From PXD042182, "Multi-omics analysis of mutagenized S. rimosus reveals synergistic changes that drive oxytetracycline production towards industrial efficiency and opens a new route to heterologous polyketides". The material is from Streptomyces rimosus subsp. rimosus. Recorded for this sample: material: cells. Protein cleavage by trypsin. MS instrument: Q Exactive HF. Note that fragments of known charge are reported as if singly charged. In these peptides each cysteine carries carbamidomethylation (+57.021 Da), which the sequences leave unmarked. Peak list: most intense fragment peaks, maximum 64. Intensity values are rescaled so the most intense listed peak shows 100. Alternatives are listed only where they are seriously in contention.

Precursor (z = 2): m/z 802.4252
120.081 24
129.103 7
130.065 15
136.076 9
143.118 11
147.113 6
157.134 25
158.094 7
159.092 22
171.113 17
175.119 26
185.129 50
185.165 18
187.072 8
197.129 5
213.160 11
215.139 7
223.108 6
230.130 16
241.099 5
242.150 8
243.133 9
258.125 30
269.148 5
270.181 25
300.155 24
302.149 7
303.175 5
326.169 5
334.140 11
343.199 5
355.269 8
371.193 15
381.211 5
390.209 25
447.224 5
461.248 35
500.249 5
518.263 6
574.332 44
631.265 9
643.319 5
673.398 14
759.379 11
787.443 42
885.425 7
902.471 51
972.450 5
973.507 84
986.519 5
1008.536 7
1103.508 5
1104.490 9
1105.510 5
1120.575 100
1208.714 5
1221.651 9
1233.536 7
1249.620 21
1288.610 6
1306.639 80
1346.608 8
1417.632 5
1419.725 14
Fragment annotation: 175.119 -> y1; 303.175 -> y2; 390.209 -> y3; 461.248 -> y4; 574.332 -> y5; 673.398 -> y6; 787.443 -> y7; 902.471 -> y8; 973.507 -> y9; 1120.575 -> y10; 1249.620 -> y11; 1306.639 -> y12; 1419.725 -> y13; 185.129 -> b2; 158.094 -> y1-NH3; 157.134 -> a2; 143.118 -> internal LG-CO; 171.113 -> internal LG; 185.165 -> internal VL-CO; 187.072 -> internal GE; 213.160 -> internal VL; 242.150 -> internal ALG; 300.155 -> internal LGE; 334.140 -> internal GEF; 371.193 -> internal ALGE; 447.224 -> internal LGEF; 120.081 -> F immonium
Peptide: LALGEFADNVLASQR (almost certain, 99%)
PTMs: none | Chemical formula: C70H114N20O23 | Calculated monoisotopic mass: 1602.8366 Da | Error: -0.5 ppm | Bond coverage: 13 of 14 | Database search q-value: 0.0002 | Protein: Epimerase family protein (SRIMR7_30045, A0ABY3Z7W8) | Location: 286-300 | Organism: Streptomyces rimosus | Precursor neutral mass: 1602.836 Da | Order not fixed by the main ion series: L1-A2